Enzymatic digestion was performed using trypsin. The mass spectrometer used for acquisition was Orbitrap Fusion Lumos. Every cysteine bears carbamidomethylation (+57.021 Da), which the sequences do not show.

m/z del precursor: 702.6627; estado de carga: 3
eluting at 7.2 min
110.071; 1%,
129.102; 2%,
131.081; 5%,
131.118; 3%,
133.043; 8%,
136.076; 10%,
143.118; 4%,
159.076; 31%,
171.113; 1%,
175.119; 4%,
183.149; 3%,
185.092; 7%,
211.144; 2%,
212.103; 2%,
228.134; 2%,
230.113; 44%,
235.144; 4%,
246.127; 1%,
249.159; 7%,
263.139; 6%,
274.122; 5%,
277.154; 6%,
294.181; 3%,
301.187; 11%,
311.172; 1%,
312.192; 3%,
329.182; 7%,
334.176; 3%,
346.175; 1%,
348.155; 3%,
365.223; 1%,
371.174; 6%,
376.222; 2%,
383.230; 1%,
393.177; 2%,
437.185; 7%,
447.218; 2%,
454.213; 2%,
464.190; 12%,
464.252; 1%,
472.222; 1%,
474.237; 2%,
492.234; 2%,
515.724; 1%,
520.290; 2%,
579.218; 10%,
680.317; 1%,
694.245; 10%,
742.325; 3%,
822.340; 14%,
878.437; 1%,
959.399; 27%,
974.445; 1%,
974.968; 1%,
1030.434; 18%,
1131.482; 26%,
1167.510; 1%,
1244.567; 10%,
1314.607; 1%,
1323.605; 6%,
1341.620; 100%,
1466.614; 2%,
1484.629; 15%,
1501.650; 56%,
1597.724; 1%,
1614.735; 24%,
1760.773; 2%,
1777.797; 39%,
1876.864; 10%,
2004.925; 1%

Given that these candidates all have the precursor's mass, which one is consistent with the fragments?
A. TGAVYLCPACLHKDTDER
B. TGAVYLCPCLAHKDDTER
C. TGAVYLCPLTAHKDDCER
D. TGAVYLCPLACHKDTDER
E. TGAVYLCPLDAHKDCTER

Select C (TGAVYLCPLTAHKDDCER).

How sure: almost certain, 99%
Ions assigned:
imm(H) 110.071
a2 131.081
imm(C(cam)) 133.043
imm(Y) 136.076
int(AV-CO) 143.118
b2 159.076
int(AV) 171.113
y1 175.119
int(PL-CO) 183.149
int(PL) 211.144
b3-H2O 212.103
int(GAV) 228.134
b3 230.113
int(VY-CO) 235.144
int(LC-CO) 246.127
int(YL-CO) 249.159
int(VY) 263.139
int(LC) 274.122
int(YL) 277.154
int(PLT-H2O) 294.181
a4 301.187
b4-H2O 311.172
int(PLT) 312.192
b4 329.182
int(AVY) 334.176
int(LCP) 371.174
int(VYL) 376.222
int(PLTA) 383.230
int(YLC) 437.185
y3 464.190
int(CPLT) 472.222
b5-H2O 474.237
y8(2+) 515.724
int(PLTAH) 520.290
y4 579.218
y5 694.245
y12-H2O(2+) 742.325
y6 822.340
y7 959.399
y8 1030.434
y9 1131.482
y10 1244.567
y11-H2O 1323.605
y11 1341.620
y12-NH3 1484.629
y12 1501.650
y13 1614.735
y14-NH3 1760.773
y14 1777.797
y15 1876.864
y17 2004.925